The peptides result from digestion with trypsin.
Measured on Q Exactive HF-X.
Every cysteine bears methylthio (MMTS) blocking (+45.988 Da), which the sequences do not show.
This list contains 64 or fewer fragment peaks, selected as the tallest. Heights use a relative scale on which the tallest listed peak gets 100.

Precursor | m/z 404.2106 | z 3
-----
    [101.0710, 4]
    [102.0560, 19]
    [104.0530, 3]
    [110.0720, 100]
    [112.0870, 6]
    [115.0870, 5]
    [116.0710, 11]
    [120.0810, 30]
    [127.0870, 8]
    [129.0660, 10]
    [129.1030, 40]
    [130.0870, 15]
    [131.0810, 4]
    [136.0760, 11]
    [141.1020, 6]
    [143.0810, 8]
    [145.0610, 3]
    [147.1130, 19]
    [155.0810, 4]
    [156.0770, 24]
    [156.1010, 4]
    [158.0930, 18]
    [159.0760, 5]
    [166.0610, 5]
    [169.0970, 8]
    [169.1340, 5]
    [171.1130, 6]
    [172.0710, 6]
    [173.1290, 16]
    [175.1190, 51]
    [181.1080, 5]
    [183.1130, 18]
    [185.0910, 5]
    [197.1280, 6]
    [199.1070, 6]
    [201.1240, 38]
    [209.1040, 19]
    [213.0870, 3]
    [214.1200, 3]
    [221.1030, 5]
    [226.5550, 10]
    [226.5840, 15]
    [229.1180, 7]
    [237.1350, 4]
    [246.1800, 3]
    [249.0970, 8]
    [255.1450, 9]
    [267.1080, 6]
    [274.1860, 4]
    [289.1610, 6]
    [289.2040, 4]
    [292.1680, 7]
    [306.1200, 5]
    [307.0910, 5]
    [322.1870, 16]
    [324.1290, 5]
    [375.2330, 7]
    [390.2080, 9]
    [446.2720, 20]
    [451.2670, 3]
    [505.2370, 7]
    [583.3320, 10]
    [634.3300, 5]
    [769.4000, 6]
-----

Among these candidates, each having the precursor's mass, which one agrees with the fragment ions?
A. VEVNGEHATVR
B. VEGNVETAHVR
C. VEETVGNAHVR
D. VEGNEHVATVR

Choice A, VEVNGEHATVR.

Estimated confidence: high
Fragment ions:
175.1190: y1
274.1860: y2
375.2330: y3
446.2720: y4
583.3320: y5
292.1680: y5++
769.4000: y7
229.1180: b2
158.0930: y1-NH3
201.1240: a2
306.1200: internal GEH-H2O
324.1290: internal GEH
102.0560: imm(E)
110.0720: imm(H)
112.0870: imm(R-NH3)